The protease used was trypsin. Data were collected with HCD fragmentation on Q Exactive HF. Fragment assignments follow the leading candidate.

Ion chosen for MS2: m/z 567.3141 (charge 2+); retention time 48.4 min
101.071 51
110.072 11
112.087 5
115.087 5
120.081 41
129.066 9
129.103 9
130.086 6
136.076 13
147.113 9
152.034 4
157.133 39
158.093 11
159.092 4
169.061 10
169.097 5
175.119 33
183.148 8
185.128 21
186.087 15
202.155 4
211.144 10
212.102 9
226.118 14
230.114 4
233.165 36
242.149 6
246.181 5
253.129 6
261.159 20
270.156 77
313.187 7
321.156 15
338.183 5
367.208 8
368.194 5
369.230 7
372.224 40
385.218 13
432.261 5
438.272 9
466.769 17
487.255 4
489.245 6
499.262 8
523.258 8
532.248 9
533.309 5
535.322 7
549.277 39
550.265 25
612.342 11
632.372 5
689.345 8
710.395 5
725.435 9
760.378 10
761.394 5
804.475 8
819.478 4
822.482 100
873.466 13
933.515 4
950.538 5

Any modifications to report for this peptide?
None.

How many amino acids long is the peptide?
The peptide is 10 residues long.

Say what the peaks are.
147.113 → y1
372.224 → y3
487.255 → y4
689.345 → y6
760.378 → y7
873.466 → y8
261.159 → b2
129.103 → y1-H2O
130.086 → y1-NH3
233.165 → a2
101.071 → Imm-Q
120.081 → Imm-F

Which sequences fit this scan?
FLLATTDPQK [very high]